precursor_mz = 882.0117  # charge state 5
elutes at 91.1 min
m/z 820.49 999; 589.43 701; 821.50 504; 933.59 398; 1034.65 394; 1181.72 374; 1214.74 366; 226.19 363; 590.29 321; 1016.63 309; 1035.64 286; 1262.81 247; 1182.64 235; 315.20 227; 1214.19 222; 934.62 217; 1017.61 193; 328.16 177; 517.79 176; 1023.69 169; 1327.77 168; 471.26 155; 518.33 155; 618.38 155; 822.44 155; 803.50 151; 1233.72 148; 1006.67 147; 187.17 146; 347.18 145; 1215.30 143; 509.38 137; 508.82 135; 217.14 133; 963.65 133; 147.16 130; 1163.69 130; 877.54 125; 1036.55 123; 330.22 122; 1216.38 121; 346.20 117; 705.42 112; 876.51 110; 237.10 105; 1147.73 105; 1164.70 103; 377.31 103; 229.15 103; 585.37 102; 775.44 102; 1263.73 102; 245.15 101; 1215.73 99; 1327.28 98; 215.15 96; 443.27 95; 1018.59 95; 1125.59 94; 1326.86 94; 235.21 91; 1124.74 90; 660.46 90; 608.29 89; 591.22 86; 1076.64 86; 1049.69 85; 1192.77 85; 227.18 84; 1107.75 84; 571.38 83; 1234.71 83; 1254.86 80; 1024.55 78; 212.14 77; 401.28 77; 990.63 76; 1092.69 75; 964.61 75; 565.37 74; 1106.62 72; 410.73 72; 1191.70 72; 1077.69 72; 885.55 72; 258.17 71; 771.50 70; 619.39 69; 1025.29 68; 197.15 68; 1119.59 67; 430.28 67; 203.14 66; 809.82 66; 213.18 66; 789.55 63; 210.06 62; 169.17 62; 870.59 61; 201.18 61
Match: (cam)-RPC(cam)FSDLTLDETYVPKPFDGESFTFHADIC(cam)TLPDTEK
Confidence in the match: about even, 40%
Also possible: none
Neutral mass: 4405.022 Da
Annotated peaks: 147.16 y1, 377.31 y3, 410.73 b6²⁺, 443.27 a3, 471.26 b3, 517.79 b8²⁺, 571.38 y5-H2O, 589.43 y5, 590.29 y5 isotope, 618.38 b4, 619.39 b4 isotope, 705.42 b5, 803.50 y7 or b6-NH3, 820.49 b6, 821.50 b6 isotope, 933.59 b7, 934.62 b7 isotope, 963.65 y8, 964.61 y8 isotope, 990.63 b16²⁺, 1016.63 b8-H2O, 1034.65 b8 or y18²⁺, 1076.64 y9, 1077.69 y9 isotope, 1147.73 b9, 1191.70 y10, 1214.19 y21²⁺, 1262.81 y11 or b10, 1326.86 y23²⁺

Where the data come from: Digestion: trypsin. Fragmentation | HCD. The fragment scans are low resolution (about ±0.5 m/z).